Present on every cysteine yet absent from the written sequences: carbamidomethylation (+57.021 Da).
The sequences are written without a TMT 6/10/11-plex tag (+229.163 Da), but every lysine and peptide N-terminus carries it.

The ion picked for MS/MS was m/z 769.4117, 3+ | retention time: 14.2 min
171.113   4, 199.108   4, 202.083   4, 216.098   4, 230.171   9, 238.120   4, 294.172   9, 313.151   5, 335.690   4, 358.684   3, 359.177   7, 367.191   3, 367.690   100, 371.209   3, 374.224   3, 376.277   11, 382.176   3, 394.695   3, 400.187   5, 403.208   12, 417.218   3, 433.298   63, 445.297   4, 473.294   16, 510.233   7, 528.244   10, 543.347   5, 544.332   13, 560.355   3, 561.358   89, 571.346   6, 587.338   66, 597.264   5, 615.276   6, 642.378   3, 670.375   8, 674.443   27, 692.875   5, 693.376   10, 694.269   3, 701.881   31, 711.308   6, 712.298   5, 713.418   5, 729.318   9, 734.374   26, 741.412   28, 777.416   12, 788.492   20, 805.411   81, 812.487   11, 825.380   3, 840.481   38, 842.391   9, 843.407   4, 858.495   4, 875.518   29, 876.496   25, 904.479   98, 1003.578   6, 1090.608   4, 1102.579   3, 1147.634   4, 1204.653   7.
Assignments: 171.113 int. AV | 199.108 int. PT | 202.083 int. SN | 216.098 int. SQ | 230.171 cleaved tag | 313.151 int. PTGG | 374.224 b2 | 376.277 y1 | 400.187 int. PTGGS | 433.298 y2 | 445.297 a3 | 473.294 b3 | 528.244 int. PTGGSQ | 543.347 y3-H2O | 544.332 y3-NH3 | 561.358 y3 | 587.338 b4 | 670.375 b5-CH4SO | 674.443 y4 | 692.875 y12-H2O 2+ | 701.881 y12 2+ | 734.374 b5 | 741.412 b6-CH4SO | 777.416 a6 | 788.492 y5 | 805.411 b6 | 840.481 b7-CH4SO | 858.495 y6-NH3 | 875.518 y6 | 904.479 b7 | 1003.578 y7 | 1090.608 y8 | 1102.579 b9 | 1147.634 y9 | 1204.653 y10
Likeliest peptide: SGVNM(ox)AVPTGGSQSNIQGK - secure, 99%
Modified residues: oxidation on M5
Precursor mass error: +1.3 ppm
Explained intensity: 73%
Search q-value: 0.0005
Source protein: Uncharacterized protein (CHLRE_02g077850v5, A0A2K3E0A7)
Measured neutral mass: 2305.213 Da

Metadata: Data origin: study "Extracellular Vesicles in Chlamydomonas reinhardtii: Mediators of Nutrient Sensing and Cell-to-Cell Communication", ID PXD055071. Sample from Chlamydomonas reinhardtii. Sample details: material: extracellular vesicles from culture medium. Proteins were digested with trypsin. Precursors were fragmented using HCD; instrument: Orbitrap Fusion.